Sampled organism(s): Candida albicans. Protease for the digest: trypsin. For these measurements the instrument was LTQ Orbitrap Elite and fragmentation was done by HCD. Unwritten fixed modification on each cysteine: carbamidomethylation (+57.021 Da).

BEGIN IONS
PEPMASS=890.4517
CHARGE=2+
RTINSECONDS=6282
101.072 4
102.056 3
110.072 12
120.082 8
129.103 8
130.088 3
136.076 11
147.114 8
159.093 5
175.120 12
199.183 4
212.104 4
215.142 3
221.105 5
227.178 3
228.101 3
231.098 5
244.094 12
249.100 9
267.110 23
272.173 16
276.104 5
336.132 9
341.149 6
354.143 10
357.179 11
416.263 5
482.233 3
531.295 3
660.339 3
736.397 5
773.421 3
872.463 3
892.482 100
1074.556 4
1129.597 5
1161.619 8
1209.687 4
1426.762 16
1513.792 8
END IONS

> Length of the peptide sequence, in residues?
Residues: 15.

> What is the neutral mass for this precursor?
1778.889 Da, found by subtracting 1.00728 from the m/z and multiplying the difference by 2.

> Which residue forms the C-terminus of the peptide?
That is arginine (R).

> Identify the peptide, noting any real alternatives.
EHSPSLNELIEDQIR - high, 99%

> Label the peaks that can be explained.
101.072 is Imm-Q | 102.056 is a1+ | 110.072 is Imm-H | 175.120 is y1+ | 249.100 is b2-H2O+ | 267.110 is b2+ | 336.132 is b3-H2O+ | 354.143 is b3+ | 357.179 is int. LNE | 416.263 is y3+ | 531.295 is y4+ | 660.339 is y5+ | 773.421 is y6+ | 1129.597 is y9+ | 1426.762 is y12+ | 1513.792 is y13+